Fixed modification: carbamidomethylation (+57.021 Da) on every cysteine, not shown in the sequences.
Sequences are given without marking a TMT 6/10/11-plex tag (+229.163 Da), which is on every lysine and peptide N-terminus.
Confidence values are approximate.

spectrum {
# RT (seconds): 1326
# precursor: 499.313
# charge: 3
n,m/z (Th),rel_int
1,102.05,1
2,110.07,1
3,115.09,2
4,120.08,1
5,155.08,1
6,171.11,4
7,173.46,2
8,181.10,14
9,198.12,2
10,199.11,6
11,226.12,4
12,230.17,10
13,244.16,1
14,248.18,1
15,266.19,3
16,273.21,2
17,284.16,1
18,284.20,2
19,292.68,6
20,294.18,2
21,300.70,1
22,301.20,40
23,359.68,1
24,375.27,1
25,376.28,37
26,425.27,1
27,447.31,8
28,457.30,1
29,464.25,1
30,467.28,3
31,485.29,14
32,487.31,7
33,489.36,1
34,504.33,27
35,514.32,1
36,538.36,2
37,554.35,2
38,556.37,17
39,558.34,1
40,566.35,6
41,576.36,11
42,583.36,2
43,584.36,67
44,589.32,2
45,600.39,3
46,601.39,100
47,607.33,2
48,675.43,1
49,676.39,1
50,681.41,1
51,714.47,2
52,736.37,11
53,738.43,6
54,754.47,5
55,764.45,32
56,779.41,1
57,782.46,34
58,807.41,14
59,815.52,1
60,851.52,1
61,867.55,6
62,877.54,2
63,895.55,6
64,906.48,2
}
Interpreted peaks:
- int(PT-CO), 171.11
- int(PT-H2O), 181.10
- int(PQ-CO), 198.12
- int(PT), 199.11
- int(PQ), 226.12
- whole tag, 230.17
- y(2)-NH3++, 244.16
- a(1), 273.21
- int(PSV), 284.16
- y(3)-NH3++, 292.68
- y(3)++, 301.20
- y(1), 376.28
- a(3), 457.30
- b(3)-H2O, 467.28
- b(3), 485.29
- y(2)-NH3, 487.31
- y(2), 504.33
- a(4), 556.37
- b(4)-H2O, 566.35
- b(4), 584.36
- y(3), 601.39
- b(5), 681.41
- y(4), 714.47
- a(6), 754.47
- b(6)-H2O, 764.45
- b(6), 782.46
- y(5), 815.52
- a(7), 867.55
- b(7)-H2O, 877.54
- b(7), 895.55
Likeliest peptide: APSVPTIPQK
Confidence in the match: 0.99
Runners-up: none in contention
Modifications: only the fixed ones
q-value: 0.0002
Taxon: Homo sapiens
Precursor neutral mass: 1494.917 Da

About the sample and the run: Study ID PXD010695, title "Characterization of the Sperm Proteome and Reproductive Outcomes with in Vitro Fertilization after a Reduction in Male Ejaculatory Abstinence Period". This one is from Homo sapiens. Recorded for this sample: material: sperm from semen; clinical group: normal. Digestion: trypsin. Instrument and fragmentation method: Orbitrap Fusion, HCD.